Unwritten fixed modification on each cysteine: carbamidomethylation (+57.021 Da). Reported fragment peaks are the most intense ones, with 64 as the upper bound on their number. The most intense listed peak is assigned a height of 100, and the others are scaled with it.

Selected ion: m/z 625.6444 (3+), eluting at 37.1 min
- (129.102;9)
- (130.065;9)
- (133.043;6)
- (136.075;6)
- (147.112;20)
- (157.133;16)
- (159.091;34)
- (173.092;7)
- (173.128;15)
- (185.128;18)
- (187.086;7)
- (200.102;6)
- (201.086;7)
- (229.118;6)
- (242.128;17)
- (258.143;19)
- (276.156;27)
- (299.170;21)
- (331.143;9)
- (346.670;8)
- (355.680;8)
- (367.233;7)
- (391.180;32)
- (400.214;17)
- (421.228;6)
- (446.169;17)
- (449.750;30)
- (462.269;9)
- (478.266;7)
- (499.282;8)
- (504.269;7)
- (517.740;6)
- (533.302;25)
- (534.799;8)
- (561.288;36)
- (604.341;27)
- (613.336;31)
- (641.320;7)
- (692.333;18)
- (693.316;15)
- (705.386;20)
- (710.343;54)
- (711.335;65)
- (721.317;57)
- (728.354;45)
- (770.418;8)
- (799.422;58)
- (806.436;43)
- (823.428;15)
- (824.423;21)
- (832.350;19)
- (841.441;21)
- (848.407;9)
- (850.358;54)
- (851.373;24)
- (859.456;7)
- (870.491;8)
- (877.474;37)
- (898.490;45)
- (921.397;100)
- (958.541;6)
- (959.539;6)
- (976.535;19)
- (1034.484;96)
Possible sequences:
1. QAVIDNSILAECGLDEK: 99%
Monoisotopic mass: 1873.9091 Da
Precursor mass error: +1.2 ppm
Bond coverage: 13 of 16
Neutral mass: 1873.911 Da
Explained peaks: 921.397: y8, 1034.484: y9, 711.335: b7-NH3, 721.317: y6, 850.358: y7, 710.343: b7-H2O, 728.354: b7, 561.288: y5, 391.180: y3, 276.156: y2, 824.423: b8-NH3, 841.441: b8, 299.170: b3, 147.112: y1, 258.143: y2-H2O, 832.350: y7-H2O, 185.128: int. LA, 446.169: int. CGLD, 157.133: int. LA-CO, 823.428: b8-H2O, 331.143: int. CGL, 129.102: y1-H2O, 504.269: y4, 187.086: y3-H2O(2+), 641.320: b6, 173.092: int. AE-CO, 201.086: int. AE, 133.043: imm(C(cam)), 517.740: y9(2+), 200.102: b2, 229.118: int. ID

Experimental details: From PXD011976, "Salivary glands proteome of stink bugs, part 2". Origin (species): Nezara viridula. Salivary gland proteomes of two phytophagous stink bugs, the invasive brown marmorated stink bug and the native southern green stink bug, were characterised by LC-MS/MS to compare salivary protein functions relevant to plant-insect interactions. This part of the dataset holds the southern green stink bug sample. Sample conditions: material: salivary glands; sex and stage: mature female; extract: soluble protein extract, trypsin digest. Digested with trypsin. Acquisition instrument: Q Exactive Plus.